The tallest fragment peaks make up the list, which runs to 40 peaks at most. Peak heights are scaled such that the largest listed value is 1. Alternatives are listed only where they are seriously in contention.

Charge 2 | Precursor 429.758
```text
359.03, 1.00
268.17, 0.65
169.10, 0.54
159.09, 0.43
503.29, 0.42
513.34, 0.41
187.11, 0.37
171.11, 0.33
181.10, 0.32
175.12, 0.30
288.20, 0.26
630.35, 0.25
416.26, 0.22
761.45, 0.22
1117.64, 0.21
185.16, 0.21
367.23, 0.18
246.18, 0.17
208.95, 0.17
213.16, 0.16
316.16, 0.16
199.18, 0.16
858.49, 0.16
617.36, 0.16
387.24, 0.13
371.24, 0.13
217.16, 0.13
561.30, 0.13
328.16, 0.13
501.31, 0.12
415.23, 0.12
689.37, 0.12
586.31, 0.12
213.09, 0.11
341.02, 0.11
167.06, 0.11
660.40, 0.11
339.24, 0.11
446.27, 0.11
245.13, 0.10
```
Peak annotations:
| m/z | ion |
|---|---|
| 171.11 | a2 |
| 181.10 | b2-H2O |
| 246.18 | y2 |
| 328.16 | b3-H2O |
| 513.34 | y5 |
| 660.40 | y6 |
| 761.45 | y7 |
Best hit: PTFPAVVK - 0.99
Calculated monoisotopic mass: 857.5011 Da
Cleavages seen: 4 of 7
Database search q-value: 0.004
Precursor neutral mass: 857.501 Da
Termini: one end was not made by the enzyme
Residues the ladder does not order: P4-V6, V7-K8

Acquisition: The digest was prepared with trypsin. MS used: Q Exactive.